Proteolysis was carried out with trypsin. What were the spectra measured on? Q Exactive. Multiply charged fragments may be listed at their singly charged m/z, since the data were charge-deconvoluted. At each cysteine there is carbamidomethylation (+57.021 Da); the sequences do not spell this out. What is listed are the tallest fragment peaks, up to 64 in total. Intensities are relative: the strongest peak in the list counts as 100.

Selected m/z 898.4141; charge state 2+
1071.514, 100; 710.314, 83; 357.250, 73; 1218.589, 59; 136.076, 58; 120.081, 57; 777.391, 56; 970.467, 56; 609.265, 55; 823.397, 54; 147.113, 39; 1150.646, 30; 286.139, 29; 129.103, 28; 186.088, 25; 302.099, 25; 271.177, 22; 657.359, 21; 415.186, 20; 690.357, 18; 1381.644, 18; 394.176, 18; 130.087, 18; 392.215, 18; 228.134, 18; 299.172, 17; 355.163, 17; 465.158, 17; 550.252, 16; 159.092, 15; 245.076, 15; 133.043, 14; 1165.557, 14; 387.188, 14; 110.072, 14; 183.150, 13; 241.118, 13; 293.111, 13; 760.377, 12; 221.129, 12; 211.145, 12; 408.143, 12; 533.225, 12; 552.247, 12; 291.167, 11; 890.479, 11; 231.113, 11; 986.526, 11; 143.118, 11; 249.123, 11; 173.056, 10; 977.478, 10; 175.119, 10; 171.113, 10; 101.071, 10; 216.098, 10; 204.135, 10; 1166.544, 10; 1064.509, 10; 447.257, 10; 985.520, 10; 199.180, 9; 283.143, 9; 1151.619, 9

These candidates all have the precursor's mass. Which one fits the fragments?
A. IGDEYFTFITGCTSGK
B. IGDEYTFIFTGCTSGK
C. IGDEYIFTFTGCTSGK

Candidate A: IGDEYFTFITGCTSGK.

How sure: 0.99
Annotated peaks:
ion	m/z
immonium F	120.081
y1-H2O	129.103
y1-NH3	130.087
immonium C(cam)	133.043
immonium Y	136.076
a2	143.118
y1	147.113
b2	171.113
int GD	173.056
y2	204.135
int FT-CO	221.129
int FT-H2O	231.113
int DE	245.076
int FT	249.123
b3	286.139
y3	291.167
int EY	293.111
int GDE	302.099
a4	387.188
y4	392.215
int DEY	408.143
b4	415.186
y5	552.247
y6	609.265
y7	710.314
y8	823.397
y9	970.467
y10	1071.514
y11	1218.589
y12	1381.644